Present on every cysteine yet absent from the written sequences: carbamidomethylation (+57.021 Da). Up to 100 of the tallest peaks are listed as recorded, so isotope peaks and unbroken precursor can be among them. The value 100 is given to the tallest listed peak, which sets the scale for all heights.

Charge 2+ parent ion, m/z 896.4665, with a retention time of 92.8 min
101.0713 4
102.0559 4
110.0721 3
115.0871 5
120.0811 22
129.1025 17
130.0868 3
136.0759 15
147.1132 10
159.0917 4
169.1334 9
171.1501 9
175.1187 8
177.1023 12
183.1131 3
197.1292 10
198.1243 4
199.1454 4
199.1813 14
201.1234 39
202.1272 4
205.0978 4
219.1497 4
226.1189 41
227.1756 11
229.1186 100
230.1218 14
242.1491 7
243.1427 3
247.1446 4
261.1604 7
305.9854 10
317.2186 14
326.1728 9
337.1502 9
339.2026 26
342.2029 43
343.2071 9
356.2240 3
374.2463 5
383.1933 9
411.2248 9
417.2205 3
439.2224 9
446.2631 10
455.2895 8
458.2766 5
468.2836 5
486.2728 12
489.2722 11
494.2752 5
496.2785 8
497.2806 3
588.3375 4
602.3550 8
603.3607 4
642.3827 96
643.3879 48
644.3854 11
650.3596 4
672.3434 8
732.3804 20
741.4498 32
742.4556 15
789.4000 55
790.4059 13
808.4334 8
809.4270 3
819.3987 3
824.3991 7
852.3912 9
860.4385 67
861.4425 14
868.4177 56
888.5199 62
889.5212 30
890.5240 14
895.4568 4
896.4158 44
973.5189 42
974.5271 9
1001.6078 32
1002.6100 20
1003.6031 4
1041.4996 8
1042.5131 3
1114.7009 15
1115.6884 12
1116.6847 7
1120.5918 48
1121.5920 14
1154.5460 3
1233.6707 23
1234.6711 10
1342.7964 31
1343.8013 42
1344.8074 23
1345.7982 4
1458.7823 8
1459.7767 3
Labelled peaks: 175.1187: y1 +R; 417.2205: y4 +NAG; 732.3804: y7 +PAF; 789.4000: y8 +G; 860.4385: y9 +A; 973.5189: y10 +I; 1120.5918: y11 +F; 1233.6707: y12 +L; 1458.7823: y14 +PQ; 205.0978: b2 +GF; 672.3434: b6; 819.3987: b7 +F; 177.1023: a2; 226.1189: internal AGP; 242.1491: internal IAG; 339.2026: internal PQL; 374.2463: internal LFI; 486.2728: internal PQLF; 101.0713: immonium Q; 102.0559: immonium E; 120.0811: immonium F; 790.4059: y8 iso1; 861.4425: y9 iso1; 974.5271: y10 iso1; 1121.5920: y11 iso1; 1234.6711: y12 iso1; 1459.7767: y14 iso1
Peptide call: GFEPQLFIAGPAFNAGR, confident, 98%
Mods: none; Formula: C84H122N22O22; Theoretical neutral mass: 1790.9104 Da; Precursor error: +4.5 ppm; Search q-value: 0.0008; Protein match: Glycine reductase complex component B gamma subunit (Selenocysteine) (grdB, Q185M3); Species: Clostridioides difficile; Neutral mass: 1790.918 Da; Order taken from the database: G1-F2, P4-Q5, P11-F13, N14-G16

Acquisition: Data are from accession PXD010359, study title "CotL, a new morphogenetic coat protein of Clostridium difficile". Taxonomy: Clostridioides difficile 630. Conditions of this sample: strain: 630; material: spores; extract: total spore proteins, urea 8 M. The proteins underwent trypsin digestion. How were the spectra acquired? On Q Exactive HF, using HCD.